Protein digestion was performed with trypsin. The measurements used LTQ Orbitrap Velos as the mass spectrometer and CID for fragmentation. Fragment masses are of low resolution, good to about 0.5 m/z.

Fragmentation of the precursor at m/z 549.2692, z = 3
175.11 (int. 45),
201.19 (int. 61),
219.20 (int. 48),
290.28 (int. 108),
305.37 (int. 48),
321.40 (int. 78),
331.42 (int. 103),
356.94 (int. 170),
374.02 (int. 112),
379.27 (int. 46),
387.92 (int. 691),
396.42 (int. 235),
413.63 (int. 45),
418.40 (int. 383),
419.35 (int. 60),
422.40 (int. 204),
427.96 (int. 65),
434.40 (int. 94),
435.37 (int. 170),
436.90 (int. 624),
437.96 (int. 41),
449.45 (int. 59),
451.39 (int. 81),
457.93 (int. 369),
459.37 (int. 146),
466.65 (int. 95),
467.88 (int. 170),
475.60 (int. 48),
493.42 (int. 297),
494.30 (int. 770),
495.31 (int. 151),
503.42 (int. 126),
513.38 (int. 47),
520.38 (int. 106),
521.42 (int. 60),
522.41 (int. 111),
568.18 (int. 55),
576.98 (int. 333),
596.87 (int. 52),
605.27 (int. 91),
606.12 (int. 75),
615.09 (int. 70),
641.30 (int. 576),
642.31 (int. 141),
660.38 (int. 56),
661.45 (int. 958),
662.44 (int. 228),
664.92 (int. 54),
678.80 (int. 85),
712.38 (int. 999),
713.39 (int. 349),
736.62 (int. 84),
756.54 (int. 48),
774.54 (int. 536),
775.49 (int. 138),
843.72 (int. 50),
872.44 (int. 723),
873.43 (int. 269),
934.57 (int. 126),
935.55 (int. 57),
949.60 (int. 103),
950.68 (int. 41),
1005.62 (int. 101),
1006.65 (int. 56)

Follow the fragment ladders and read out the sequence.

Precursor m/z 549.2692 at 3+ works out to 1644.786 Da neutral mass.

y series (read from the C-terminus; start 19.018, water plus a proton):
y1 175.11: +156.09 = R
y2 290.28: +115.17 = D
y4 494.30: +204.02 = a mass that would fit F + G, or G + M(+15.99)
y5 641.30: +147.00 = perhaps F, or M(+15.99)
y6 712.38: +71.08 = A
y7 872.44: +160.06 = C(+57.02)
MH+ - last y ion: 773.35 = a stretch that the mass alone does not identify

The b series is read from the N-terminus and starts from a proton (1.007):
b1 418.40: +417.39 = L/I with the terminal +304.21
b3 661.45: +243.05 = a mass that would fit D + Q, or E + N, or G + W, or R + S
b4 774.54: +113.09 = L/I
b5 934.57: +160.03 = C(+57.02)
b6 1005.62: +71.05 = A

From these steps alone: [+304.2054]-L[243.05]LC[+57.0215]A[147.00][204.02]DR. Read L as L or I.

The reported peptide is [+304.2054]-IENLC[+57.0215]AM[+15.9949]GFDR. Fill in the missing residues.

243.05 = EN (calculated 243.086)
147.00 = M[+15.9949] (calculated 147.035)
204.02 = GF (calculated 204.090)
The whole peptide comes to 1644.791 Da, against 1644.786 measured.

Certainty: 0.99
Peak assignments: 712.38 is y6; 661.45 is b3; 494.30 is y4; 872.44 is y7; 387.92 is b4++; 436.90 is y7++; 641.30 is y5; 774.54 is b4; 418.40 is b1; 713.39 is y6 isotope; 576.98 is b7++; 493.42 is y8++; 873.43 is y7 isotope; 662.44 is b3 isotope; 467.88 is b5++; 356.94 is y6++; 495.31 is y4 isotope; 642.31 is y5 isotope; 775.49 is b4 isotope; 503.42 is b6++; 934.57 is b5; 290.28 is y2; 331.42 is b3++; 1005.62 is b6; 605.27 is b8++; 678.80 is b9++; 736.62 is b10++; 321.40 is y5++; 615.09 is y10++; 935.55 is b5 isotope; 1006.65 is b6 isotope; 219.20 is y3++; 756.54 is b4-H2O; 175.11 is y1